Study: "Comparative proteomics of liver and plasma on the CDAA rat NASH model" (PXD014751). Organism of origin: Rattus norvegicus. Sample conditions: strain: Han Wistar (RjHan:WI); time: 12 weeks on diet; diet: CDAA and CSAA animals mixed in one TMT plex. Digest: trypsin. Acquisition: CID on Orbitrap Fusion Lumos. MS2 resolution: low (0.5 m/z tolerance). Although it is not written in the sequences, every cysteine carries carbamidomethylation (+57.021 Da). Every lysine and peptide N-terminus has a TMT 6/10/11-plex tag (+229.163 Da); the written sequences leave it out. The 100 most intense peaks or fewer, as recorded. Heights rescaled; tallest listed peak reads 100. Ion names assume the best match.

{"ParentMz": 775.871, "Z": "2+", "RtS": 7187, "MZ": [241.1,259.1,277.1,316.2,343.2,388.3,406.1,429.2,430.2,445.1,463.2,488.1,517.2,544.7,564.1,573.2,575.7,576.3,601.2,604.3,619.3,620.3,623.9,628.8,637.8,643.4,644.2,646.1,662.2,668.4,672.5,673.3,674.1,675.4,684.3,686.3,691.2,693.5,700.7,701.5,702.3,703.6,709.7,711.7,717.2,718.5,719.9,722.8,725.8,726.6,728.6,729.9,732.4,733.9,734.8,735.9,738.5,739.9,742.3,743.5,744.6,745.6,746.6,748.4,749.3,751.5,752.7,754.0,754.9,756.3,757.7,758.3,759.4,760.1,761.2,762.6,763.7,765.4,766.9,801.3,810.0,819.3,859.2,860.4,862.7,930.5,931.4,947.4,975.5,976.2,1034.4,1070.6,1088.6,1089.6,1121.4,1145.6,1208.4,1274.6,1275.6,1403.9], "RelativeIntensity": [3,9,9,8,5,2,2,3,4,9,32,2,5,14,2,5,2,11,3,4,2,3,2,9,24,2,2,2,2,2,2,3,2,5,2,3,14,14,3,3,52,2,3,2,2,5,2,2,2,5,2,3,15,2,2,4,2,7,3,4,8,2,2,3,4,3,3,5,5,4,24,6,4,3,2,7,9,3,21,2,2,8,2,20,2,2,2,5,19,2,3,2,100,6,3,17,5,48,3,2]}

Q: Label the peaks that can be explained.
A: 259.1 y2-H2O, 277.1 y2, 343.2 b1, 406.1 y3, 430.2 b2, 445.1 y4-H2O, 463.2 y4, 517.2 b3, 576.3 y5 or a4, 604.3 b4, 673.3 y6-H2O, 674.1 y6-H2O isotope, 691.2 y6, 732.4 b5, 766.9 precursor-H2O²⁺, 801.3 y7-H2O, 819.3 y7, 860.4 b6, 947.4 y8, 975.5 b7, 1034.4 y9, 1070.6 b8-H2O, 1088.6 b8, 1089.6 b8 isotope, 1121.4 y10, 1145.6 b9, 1208.4 y11, 1274.6 b10, 1275.6 b10 isotope

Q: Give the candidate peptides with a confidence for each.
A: LSSSQQDLGEEE (0.99)

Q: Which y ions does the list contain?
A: y2, y3, y4, y6, y7, y8, y9, y10 and y11.